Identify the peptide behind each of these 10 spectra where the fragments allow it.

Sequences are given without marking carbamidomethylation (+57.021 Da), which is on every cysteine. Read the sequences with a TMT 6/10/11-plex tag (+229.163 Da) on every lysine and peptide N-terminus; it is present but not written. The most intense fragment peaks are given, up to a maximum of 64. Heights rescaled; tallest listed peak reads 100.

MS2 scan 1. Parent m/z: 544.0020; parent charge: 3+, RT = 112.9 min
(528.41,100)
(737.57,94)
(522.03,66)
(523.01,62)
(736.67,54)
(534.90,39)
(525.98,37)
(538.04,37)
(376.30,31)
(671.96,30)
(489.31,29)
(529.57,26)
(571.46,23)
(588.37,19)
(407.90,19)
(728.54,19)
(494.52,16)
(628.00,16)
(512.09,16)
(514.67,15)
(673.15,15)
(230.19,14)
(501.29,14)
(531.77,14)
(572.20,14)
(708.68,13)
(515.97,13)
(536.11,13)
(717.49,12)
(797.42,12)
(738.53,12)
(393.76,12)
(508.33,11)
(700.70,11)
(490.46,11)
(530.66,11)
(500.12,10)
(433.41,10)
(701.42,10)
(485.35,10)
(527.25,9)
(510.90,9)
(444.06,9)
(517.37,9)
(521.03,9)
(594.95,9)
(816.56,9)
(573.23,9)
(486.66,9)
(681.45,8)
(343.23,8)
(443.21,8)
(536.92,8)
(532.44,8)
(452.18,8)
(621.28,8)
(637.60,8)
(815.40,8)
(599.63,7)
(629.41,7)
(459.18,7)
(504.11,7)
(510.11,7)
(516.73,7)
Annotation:
b1: 343.23
y1: 376.30
b5++: 407.90
y2: 489.31
y2 isotope: 490.46
b7++: 522.03
precursor-H2O+++: 538.04
b8++: 571.46
y3: 588.37
b9++: 628.00
y4: 717.49
y5: 816.56
Putative IDs:
1) IREGEVEVLK - 0.85

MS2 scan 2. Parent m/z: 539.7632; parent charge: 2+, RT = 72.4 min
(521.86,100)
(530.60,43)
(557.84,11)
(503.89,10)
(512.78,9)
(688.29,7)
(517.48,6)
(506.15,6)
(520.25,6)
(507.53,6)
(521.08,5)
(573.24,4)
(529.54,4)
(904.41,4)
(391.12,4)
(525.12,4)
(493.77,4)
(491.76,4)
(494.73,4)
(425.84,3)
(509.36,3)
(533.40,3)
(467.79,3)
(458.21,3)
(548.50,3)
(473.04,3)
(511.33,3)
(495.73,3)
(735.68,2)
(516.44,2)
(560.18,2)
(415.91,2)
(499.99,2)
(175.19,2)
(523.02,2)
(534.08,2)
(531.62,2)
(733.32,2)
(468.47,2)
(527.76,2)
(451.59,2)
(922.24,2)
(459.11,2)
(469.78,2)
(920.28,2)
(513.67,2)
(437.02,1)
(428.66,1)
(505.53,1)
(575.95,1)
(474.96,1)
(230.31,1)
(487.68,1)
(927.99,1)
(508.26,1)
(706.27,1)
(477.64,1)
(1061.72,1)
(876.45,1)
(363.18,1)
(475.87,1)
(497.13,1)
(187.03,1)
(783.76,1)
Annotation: -
Putative IDs: none found

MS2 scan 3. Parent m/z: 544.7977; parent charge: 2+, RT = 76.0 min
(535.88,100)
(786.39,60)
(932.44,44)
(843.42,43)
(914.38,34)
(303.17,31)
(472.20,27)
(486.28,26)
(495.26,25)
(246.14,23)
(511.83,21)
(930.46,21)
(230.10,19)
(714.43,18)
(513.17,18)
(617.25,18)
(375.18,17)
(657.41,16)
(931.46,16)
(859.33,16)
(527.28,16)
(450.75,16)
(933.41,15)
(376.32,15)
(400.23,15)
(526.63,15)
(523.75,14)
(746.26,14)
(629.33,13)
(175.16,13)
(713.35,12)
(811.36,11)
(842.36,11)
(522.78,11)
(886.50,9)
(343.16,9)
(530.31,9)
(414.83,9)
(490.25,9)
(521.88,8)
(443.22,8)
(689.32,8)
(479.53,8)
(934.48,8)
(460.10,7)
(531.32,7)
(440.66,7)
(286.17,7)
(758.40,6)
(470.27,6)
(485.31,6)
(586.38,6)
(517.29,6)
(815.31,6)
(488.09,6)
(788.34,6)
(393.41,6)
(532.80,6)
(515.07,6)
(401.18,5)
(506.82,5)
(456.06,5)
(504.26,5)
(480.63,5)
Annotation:
y1: 175.16
y2: 246.14
y3-NH3: 286.17
y3: 303.17
b1: 343.16
b2: 472.20
precursor-H2O++: 535.88
y6: 617.25
y7: 746.26
a5: 758.40
b5: 786.39
b6: 843.42
a7: 886.50
b7: 914.38
Putative IDs:
1) IEADQGAR - 0.40

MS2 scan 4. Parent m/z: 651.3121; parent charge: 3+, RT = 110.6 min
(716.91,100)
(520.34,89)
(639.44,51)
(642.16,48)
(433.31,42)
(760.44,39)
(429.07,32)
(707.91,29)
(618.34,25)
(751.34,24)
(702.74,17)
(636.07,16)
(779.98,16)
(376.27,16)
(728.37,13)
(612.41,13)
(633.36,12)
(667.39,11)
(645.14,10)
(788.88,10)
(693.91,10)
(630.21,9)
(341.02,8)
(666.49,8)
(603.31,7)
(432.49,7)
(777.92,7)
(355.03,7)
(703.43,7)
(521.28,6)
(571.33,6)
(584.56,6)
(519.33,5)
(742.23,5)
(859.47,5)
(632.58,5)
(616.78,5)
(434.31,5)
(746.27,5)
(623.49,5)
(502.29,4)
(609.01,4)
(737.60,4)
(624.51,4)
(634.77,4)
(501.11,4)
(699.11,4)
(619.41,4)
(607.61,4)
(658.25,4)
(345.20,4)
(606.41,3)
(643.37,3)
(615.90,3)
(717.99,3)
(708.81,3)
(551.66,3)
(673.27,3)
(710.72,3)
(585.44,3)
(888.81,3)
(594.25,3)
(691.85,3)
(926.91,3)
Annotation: -
Putative IDs: no peptide assigned

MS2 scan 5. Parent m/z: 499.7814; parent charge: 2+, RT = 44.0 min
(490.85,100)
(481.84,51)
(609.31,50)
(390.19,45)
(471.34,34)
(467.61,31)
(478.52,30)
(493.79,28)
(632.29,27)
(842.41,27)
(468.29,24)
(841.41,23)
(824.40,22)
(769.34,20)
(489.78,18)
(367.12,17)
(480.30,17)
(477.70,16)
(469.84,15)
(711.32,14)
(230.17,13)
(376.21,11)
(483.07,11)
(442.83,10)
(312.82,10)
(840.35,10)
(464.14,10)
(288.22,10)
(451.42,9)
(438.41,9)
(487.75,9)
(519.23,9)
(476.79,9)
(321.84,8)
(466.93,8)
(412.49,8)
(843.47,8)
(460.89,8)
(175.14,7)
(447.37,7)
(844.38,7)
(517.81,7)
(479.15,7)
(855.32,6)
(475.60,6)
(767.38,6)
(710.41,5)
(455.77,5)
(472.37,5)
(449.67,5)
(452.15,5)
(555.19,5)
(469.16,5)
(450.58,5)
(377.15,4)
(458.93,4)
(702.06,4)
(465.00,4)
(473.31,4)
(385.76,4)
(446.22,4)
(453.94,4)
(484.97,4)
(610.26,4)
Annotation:
y1: 175.14
b1: 367.12
y4: 390.19
b2: 480.30
precursor-H2O++: 490.85
y5: 519.23
b3: 609.31
b3 isotope: 610.26
y6: 632.29
b4: 710.41
b5: 767.38
b6: 824.40
Putative IDs:
1) HLETGGR - 0.75

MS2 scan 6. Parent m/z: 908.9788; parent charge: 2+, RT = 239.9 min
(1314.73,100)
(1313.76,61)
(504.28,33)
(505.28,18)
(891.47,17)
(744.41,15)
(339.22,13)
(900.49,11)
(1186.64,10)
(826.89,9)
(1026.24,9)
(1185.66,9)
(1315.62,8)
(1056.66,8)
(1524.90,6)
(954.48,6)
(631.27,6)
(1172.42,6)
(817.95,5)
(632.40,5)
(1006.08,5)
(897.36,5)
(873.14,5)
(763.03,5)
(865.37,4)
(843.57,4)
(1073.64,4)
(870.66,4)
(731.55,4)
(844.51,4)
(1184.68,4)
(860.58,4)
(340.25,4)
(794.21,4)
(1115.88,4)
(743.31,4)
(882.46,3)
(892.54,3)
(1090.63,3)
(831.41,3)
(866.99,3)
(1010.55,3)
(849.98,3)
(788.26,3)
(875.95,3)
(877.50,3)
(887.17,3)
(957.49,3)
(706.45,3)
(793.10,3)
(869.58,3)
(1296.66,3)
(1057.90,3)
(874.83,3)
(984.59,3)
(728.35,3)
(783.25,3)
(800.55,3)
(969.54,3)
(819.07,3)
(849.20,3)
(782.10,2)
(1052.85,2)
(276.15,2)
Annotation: -
Putative IDs: unassigned

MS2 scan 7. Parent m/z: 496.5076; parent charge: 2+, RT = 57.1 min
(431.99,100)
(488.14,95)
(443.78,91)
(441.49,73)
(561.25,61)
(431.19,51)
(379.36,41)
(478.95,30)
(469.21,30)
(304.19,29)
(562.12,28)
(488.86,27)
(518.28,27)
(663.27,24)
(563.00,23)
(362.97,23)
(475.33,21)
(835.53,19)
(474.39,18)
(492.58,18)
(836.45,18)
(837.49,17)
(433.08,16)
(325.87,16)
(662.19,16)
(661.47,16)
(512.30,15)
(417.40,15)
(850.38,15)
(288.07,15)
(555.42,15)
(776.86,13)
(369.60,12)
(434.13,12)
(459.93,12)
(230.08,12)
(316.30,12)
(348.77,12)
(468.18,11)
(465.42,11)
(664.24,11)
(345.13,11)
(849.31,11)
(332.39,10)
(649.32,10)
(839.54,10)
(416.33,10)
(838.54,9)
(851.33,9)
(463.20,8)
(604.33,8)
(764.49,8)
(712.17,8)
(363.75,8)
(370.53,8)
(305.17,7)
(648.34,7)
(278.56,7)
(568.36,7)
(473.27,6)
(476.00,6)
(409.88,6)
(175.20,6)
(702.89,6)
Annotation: -
Putative IDs: no reliable match

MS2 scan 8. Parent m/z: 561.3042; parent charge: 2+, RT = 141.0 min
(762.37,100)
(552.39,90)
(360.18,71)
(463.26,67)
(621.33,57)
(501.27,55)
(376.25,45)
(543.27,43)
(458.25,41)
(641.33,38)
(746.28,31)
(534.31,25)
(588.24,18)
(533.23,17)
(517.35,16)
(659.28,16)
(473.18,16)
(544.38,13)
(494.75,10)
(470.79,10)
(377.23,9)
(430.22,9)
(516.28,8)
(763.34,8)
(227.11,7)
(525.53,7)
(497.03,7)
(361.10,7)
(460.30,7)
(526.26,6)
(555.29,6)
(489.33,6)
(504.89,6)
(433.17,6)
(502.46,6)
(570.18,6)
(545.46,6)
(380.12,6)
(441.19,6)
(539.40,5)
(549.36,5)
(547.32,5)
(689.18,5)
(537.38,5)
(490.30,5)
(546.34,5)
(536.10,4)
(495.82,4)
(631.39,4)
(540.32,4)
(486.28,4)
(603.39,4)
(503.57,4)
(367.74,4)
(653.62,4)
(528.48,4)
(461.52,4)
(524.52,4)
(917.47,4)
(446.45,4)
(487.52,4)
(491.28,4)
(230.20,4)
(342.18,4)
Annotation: -
Putative IDs: unknown

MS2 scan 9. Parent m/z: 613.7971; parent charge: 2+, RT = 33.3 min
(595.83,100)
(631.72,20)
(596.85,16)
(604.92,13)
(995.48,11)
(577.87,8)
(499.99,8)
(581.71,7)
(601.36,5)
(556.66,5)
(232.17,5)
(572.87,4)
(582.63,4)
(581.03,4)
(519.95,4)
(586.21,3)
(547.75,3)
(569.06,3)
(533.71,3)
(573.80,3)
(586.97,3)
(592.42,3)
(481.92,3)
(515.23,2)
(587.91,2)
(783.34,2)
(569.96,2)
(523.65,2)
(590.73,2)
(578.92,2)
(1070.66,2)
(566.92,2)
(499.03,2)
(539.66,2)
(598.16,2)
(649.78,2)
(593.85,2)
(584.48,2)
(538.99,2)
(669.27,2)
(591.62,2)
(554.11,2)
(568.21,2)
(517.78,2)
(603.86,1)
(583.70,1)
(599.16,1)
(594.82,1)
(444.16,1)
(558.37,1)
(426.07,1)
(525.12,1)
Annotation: -
Putative IDs: unknown

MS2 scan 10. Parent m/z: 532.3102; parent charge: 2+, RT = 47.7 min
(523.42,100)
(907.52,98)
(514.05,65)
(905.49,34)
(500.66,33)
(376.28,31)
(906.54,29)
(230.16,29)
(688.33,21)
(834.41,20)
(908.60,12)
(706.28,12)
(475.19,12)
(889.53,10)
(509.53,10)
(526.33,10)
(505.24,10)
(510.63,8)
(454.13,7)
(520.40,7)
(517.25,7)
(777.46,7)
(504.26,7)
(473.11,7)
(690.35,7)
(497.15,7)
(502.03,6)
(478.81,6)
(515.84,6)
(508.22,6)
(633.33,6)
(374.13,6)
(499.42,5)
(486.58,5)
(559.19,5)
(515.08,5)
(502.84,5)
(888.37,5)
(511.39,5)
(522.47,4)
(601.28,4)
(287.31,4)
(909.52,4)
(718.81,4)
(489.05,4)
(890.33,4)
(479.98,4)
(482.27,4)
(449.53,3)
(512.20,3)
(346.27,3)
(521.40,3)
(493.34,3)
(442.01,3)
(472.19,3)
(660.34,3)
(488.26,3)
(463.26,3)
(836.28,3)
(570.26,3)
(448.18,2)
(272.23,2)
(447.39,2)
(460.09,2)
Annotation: -
Putative IDs: unassigned

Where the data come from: This sample is of Rattus norvegicus origin. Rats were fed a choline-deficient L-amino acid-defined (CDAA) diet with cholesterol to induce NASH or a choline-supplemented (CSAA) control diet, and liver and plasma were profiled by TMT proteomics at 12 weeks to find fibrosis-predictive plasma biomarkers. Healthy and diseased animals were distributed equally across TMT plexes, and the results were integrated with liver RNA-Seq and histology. Liver homogenised, or plasma depleted of six abundant proteins; SDS denaturation, TCEP/iodoacetamide, acetone precipitation, trypsin/LysC digest, TMT labelling, high-pH reversed-phase fractionation into 8 fractions; nanoLC C18 75 cm, Orbitrap Fusion Lumos SPS-MS3. Experimental condition: strain: Han Wistar (RjHan:WI); time: 12 weeks on diet; diet: CDAA and CSAA animals mixed in one TMT plex. The protein sample was treated with trypsin for digestion. Data were collected with CID fragmentation on Orbitrap Fusion Lumos. The fragment scans are low resolution (about ±0.5 m/z).